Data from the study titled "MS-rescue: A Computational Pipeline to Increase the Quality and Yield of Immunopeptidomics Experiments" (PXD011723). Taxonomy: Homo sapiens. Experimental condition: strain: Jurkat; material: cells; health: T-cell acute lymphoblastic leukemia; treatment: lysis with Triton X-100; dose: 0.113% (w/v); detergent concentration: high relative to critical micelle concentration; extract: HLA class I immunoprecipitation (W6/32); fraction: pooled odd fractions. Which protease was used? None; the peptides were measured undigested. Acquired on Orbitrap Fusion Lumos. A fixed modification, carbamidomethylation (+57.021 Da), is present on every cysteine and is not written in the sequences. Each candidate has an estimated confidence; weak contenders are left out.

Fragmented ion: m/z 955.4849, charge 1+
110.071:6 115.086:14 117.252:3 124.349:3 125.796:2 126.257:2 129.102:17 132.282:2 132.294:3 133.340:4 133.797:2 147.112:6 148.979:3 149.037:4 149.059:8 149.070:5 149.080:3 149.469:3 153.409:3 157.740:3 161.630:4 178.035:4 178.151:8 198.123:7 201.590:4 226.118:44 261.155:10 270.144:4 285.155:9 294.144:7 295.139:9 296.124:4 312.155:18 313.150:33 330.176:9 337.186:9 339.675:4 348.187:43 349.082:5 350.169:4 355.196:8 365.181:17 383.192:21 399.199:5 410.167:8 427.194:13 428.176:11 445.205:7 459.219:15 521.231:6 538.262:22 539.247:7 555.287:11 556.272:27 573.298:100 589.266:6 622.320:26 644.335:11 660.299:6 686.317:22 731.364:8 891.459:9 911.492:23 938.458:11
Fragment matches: 147.11 [y1]; 261.16 [y2]; 348.19 [y3]; 573.30 [y5]; 644.34 [y6]; 731.36 [y7]; 312.16 [b3]; 383.19 [b4]; 129.10 [y1-H2O]; 330.18 [y3-H2O]; 459.22 [y4-NH3]; 555.29 [y5-H2O]; 556.27 [y5-NH3]; 365.18 [b4-H2O]; 355.20 [a4]; 938.46 [p-NH3]; 198.12 [internal-PQ-CO]; 226.12 [internal-PQ]; 295.14 [internal-PQS-H2O]; 313.15 [internal-PQS]; 427.19 [internal-PQSN]
ID: (pyro)-QISAPQSNK, confident, 99%
Calculated mass: 954.4771 Da
Cleavages seen: 6 of 8
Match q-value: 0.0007
Precursor neutral mass: 954.478 Da
Order not fixed by the main ion series: Q1-I2, P5-Q6